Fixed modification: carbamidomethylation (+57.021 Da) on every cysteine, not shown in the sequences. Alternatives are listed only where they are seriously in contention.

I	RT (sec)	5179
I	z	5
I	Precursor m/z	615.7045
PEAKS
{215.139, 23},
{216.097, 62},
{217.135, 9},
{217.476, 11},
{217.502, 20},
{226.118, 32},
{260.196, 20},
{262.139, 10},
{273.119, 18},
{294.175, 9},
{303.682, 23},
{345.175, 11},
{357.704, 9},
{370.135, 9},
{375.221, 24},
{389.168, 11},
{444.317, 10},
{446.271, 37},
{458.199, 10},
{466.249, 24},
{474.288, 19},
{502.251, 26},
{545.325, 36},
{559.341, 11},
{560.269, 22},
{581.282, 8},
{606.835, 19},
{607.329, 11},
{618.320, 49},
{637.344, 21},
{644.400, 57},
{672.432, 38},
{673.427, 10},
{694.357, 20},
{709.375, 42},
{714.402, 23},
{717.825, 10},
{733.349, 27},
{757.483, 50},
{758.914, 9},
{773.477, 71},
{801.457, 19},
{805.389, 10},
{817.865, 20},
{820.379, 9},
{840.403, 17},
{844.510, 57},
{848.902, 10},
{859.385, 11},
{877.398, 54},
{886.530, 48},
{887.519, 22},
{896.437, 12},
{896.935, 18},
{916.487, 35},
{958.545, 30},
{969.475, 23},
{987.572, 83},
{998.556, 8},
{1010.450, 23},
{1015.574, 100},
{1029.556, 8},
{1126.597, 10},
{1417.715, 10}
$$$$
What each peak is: y(4) = 446.271, y(6) +GD = 618.320, y(7) +D = 733.349, y(8) +S = 820.379, y(9) +G = 877.398, b(2) +TL = 215.139, b(14)++ = 805.389, b(15)++ +S = 848.902, b(17)++ +IQ = 969.475, y(9)-H2O = 859.385, y(11)-H2O++ = 560.269, b(16)-H2O++ = 896.437, b(16)-H2O++ 13C = 896.935
Putative IDs:
- TLHMLHIDEGEHPVSIQLFGSDGDSLAR - very likely, 90%
Modified residues: none; Mass error: -2.1 ppm; Cleavages seen: 9 of 27; Source protein: tRNA-dihydrouridine synthase (dusB, A0AAX1K1U0); Measured neutral mass: 3073.486 Da

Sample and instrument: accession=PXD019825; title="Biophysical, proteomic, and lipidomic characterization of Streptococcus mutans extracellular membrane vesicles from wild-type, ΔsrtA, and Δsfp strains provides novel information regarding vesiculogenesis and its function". Biological source: Streptococcus mutans serotype C. Sample conditions: material: cytoplasmic membrane; medium: Terleckyj defined medium; genotype: wild type. The enzyme used for digestion was trypsin. Data were collected on Q Exactive HF.